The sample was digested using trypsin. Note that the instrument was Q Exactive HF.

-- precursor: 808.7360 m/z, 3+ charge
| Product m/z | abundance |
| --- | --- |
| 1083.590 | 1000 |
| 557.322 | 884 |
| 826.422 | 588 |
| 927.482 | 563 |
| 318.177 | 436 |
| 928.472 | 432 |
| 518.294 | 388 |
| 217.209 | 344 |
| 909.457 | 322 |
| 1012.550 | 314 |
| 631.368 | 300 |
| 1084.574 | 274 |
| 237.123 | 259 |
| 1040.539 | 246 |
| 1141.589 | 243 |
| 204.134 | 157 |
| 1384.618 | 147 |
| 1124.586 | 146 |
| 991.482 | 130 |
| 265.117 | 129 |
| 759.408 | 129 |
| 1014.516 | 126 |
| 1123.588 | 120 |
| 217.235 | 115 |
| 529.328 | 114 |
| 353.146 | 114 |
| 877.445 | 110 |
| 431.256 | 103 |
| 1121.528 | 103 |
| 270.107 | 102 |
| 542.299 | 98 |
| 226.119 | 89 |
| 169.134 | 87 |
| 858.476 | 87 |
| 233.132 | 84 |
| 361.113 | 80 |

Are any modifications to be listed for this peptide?
The answer is no.

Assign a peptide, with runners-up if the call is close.
1. RVIGMPGDTITYENDMLSINGK: 0.99

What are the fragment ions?
204.134 is y2, 318.177 is y3, 431.256 is y4, 518.294 is y5, 631.368 is y6, 877.445 is y8, 991.482 is y9, 1384.618 is y12, 557.322 is b5, 826.422 is b8, 927.482 is b9, 1040.539 is b10, 1141.589 is b11, 909.457 is b9-H2O, 1123.588 is b11-H2O, 1124.586 is b11-NH3, 529.328 is a5, 237.123 is internal TY-CO, 265.117 is internal TY, 270.107 is internal PGD

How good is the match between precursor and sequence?
Expected m/z 808.7348; deviation +1.5 ppm.

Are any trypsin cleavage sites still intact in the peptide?
Missed cleavage count: 1; located after R1.